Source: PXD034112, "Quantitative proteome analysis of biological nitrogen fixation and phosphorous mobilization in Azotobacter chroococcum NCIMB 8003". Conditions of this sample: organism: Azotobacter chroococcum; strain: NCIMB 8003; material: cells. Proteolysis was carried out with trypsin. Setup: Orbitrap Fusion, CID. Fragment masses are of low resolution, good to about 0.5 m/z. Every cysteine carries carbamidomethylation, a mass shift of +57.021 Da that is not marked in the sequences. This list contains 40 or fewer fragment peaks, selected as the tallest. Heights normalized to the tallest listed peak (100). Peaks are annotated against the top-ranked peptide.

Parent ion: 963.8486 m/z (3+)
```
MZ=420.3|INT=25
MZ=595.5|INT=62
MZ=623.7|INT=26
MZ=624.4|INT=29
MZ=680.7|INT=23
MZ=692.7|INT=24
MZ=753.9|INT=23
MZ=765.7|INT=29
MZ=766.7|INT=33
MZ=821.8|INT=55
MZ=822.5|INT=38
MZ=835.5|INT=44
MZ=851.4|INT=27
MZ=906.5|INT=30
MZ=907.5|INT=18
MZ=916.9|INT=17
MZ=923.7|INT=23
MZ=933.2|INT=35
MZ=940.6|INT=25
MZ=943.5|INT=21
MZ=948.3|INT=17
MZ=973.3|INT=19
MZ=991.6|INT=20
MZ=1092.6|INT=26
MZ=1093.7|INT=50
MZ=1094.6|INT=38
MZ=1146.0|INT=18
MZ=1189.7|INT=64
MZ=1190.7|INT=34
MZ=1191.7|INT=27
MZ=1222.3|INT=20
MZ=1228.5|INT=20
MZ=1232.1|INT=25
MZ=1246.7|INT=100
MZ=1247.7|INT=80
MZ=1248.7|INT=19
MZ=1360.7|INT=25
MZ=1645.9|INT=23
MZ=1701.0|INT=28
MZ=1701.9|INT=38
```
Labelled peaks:
y12 1246.7
y12 isotope 1247.7
y11 1189.7
y11++ 595.5
y23+++ 821.8
y7 835.5
b16++ 822.5
y11 isotope 1190.7
b15++ 765.7
b17 1701.0
b17++ 851.4
y10 1092.6
y23++ 1232.1
y3 420.3
b14++ 692.7
y13++ 680.7
y14++ 753.9
y9 991.6
Peptide: AGLADPNRPSGSFLFLGPTGVGKTELCK
Confidence: 0.90
Also possible: none close
PTMs: only the fixed ones
Chemical formula: C128H205N35O39S
Error: +13.3 ppm
Share of listed intensity explained: 56%
Backbone bonds with an ion: 9 of 27
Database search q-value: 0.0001
Order not shown by the fragments: A1-D5, P6-L14, G20-V21, G22-E25, L26-K28